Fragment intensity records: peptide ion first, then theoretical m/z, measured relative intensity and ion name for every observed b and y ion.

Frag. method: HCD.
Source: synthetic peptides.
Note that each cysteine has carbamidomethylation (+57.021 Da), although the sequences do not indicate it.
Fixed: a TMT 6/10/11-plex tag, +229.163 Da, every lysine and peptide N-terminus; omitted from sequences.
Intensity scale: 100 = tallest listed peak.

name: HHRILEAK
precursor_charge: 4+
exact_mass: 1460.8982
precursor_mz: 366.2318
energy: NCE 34
	376.276, 100 <y1>
	330.698, 93 <b3^2+>
	447.313, 50 <y2>
	387.240, 33 <b4^2+>
	367.229, 27 <b1>
	443.782, 25 <b5^2+>
	508.304, 18 <b6^2+>
	220.801, 16 <b3^3+>
	576.355, 11 <y3>
	184.118, 9 <b1^2+>
	258.496, 9 <b4^3+>
	296.191, 6 <b5^3+>
	504.288, 6 <b2>
	548.345, 6 <y7^2+>
	479.816, 4 <y6^2+>
	224.160, 2 <y2^2+>
	543.822, 2 <b7^2+>
	689.440, 2 <y4>

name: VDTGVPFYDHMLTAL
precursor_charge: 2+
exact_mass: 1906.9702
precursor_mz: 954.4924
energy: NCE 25
	802.903, 100 <b12^2+>
	746.361, 92 <b11^2+>
	853.427, 62 <b13^2+>
	680.840, 60 <b10^2+>
	888.945, 59 <b14^2+>
	701.403, 32 <b5>
	1223.615, 16 <b9>
	1207.582, 10 <y10>
	444.266, 8 <b2>
	602.335, 5 <b4>
	732.863, 5 <y13^2+>
	1108.588, 5 <b8>
	685.370, 4 <y6>
	1464.719, 4 <y13>
	800.397, 3 <y7>

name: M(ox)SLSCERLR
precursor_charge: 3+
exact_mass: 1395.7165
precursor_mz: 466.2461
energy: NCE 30
	467.250, 100 <y7^2+>
	175.119, 81 <y1>
	510.766, 73 <y8^2+>
	222.656, 61 <y3^2+>
	464.238, 50 <b2>
	555.268, 30 <b7^2+>
	577.322, 21 <b3>
	287.177, 16 <y4^2+>
	288.203, 15 <y2>
	664.354, 10 <b4>
	367.192, 9 <y5^2+>
	377.206, 8 <b1>
	611.810, 8 <b8^2+>
	733.377, 8 <y5>
	410.708, 7 <y6^2+>
	573.347, 6 <y4>
	953.427, 5 <b6>
	444.304, 4 <y3>
	820.409, 3 <y6>
	1020.526, 3 <y8>

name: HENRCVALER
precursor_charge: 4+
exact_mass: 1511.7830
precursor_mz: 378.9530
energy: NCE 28
	417.246, 100 <y3>
	513.261, 57 <b6^2+>
	488.283, 49 <y4>
	548.780, 44 <b7^2+>
	309.487, 43 <b5^3+>
	304.162, 41 <y2>
	175.119, 33 <y1>
	463.727, 32 <b5^2+>
	342.510, 27 <b6^3+>
	509.267, 25 <y8^2+>
	573.788, 24 <y9^2+>
	367.229, 22 <b1>
	184.118, 21 <b1^2+>
	366.189, 17 <b7^3+>
	383.712, 11 <b4^2+>
	209.126, 6 <y3^2+>
	248.639, 6 <b2^2+>
	452.245, 5 <y7^2+>
	587.351, 5 <y5>
	605.322, 5 <b8^2+>
	747.382, 5 <y6>
	256.143, 3 <b4^3+>

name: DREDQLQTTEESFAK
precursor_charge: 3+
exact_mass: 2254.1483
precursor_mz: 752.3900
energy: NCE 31
	373.188, 100 <b4^2+>
	787.878, 90 <b11^2+>
	681.413, 80 <y4>
	723.357, 75 <b10^2+>
	447.313, 72 <y2>
	557.788, 67 <b7^2+>
	810.456, 58 <y5>
	831.394, 53 <b12^2+>
	376.276, 48 <y1>
	594.381, 48 <y3>
	1040.546, 41 <y7>
	608.312, 38 <b8^2+>
	939.498, 37 <y6>
	658.836, 33 <b9^2+>
	1141.594, 29 <y8>
	745.368, 19 <b4>
	904.929, 19 <b13^2+>
	437.217, 17 <b5^2+>
	493.759, 17 <b6^2+>
	1114.569, 16 <b7>
	1510.795, 15 <y11>
	986.510, 14 <b6>
	955.987, 9 <y14^2+>
	345.197, 8 <b1>
	873.426, 7 <b5>
	1215.617, 7 <b8>
	1269.652, 7 <y9>
	315.674, 5 <b3^2+>
	297.694, 4 <y3^2+>
	1316.664, 4 <b9>
	251.153, 3 <b2^2+>
	813.415, 3 <y12^2+>
	1382.736, 3 <y10>
	1445.707, 3 <b10>
	341.210, 2 <y4^2+>
	571.301, 2 <y8^2+>
	1574.750, 2 <b11>
	1661.782, 2 <b12>
	405.732, 1 <y5^2+>
	501.298, 1 <b2>
	630.341, 1 <b3>

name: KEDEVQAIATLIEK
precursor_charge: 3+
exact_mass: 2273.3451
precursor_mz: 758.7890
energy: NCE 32
	629.856, 100 <b7^2+>
	686.398, 62 <b8^2+>
	721.916, 57 <b9^2+>
	594.337, 48 <b6^2+>
	618.402, 43 <y3>
	903.571, 39 <y6>
	505.318, 34 <y2>
	832.534, 33 <y5>
	772.440, 29 <b10^2+>
	731.486, 21 <y4>
	416.252, 18 <b3^2+>
	376.276, 16 <y1>
	1059.609, 14 <b5>
	530.308, 12 <b5^2+>
	480.774, 11 <b4^2+>
	1016.655, 10 <y7>
	828.982, 8 <b11^2+>
	1087.692, 8 <y8>
	885.524, 7 <b12^2+>
	1258.704, 5 <b7>
	950.046, 4 <b13^2+>
	1187.667, 4 <b6>
	1443.862, 4 <y11>
	831.498, 3 <b3>
	960.540, 3 <b4>
	1215.751, 3 <y9>
	1371.788, 3 <b8>
	358.739, 2 <b2^2+>
	1442.826, 2 <b9>
	309.705, 1 <y3^2+>

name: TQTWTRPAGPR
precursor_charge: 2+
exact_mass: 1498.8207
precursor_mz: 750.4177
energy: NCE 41
	497.283, 100 <y5>
	331.218, 66 <b1>
	560.324, 60 <b3>
	459.276, 54 <b2>
	175.119, 44 <y1>
	746.403, 41 <b4>
	847.451, 32 <b5>
	663.362, 21 <b10^2+>
	329.193, 17 <y3>
	502.280, 17 <b6^2+>
	1169.617, 17 <y10>
	272.172, 14 <y2>
	1003.552, 12 <b6>
	940.511, 11 <y8>
	586.325, 10 <b8^2+>
	614.835, 10 <b9^2+>
	1041.559, 10 <y9>
	1228.664, 10 <b9>
	653.384, 8 <y6>
	754.432, 8 <y7>
	1171.642, 8 <b8>
	585.312, 7 <y10^2+>
	400.230, 6 <y4>
	470.759, 5 <y8^2+>
	521.283, 3 <y9^2+>

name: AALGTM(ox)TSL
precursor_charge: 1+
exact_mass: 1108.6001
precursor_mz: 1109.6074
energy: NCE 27
	485.328, 100 <b3>
	643.398, 63 <b5>
	372.244, 54 <b2>
	790.433, 46 <b6>
	978.513, 46 <b8>
	891.481, 45 <b7>
	542.350, 35 <b4>
	301.207, 34 <b1>
	809.407, 18 <y8>
	738.370, 12 <y7>

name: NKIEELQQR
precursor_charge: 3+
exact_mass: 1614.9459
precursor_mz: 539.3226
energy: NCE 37
	536.824, 100 <b5^2+>
	175.119, 55 <y1>
	593.366, 50 <b6^2+>
	657.395, 38 <b7^2+>
	472.302, 36 <b4^2+>
	721.424, 34 <b8^2+>
	351.239, 25 <b2^2+>
	544.320, 23 <y4>
	673.363, 18 <y5>
	802.405, 17 <y6>
	915.489, 17 <y7>
	407.781, 16 <b3^2+>
	636.877, 13 <y8^2+>
	344.213, 9 <b1>
	303.178, 6 <y2>
	431.236, 4 <y3>
	1072.640, 3 <b5>
	1185.724, 3 <b6>
	1313.783, 1 <b7>

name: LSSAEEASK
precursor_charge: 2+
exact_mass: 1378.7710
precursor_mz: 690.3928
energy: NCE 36
	1037.531, 100 <y8>
	376.276, 82 <y1>
	343.254, 73 <b1>
	846.441, 52 <b6>
	534.345, 47 <y3>
	463.308, 27 <y2>
	717.398, 27 <b5>
	950.499, 26 <y7>
	792.430, 23 <y5>
	863.467, 22 <y6>
	917.478, 22 <b7>
	1004.510, 21 <b8>
	588.355, 20 <b4>

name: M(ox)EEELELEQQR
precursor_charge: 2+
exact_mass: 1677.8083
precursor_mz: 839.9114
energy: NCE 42
	175.119, 100 <y1>
	431.236, 57 <y3>
	673.363, 35 <y5>
	303.178, 20 <y2>
	915.489, 20 <y7>
	560.279, 11 <y4>
	1044.532, 11 <y8>
	802.405, 10 <y6>
	1173.575, 9 <y9>
	764.333, 8 <b4>
	1302.617, 8 <y10>
	377.206, 6 <b1>
	1006.460, 5 <b6>
	877.417, 4 <b5>
	506.248, 2 <b2>
	635.291, 2 <b3>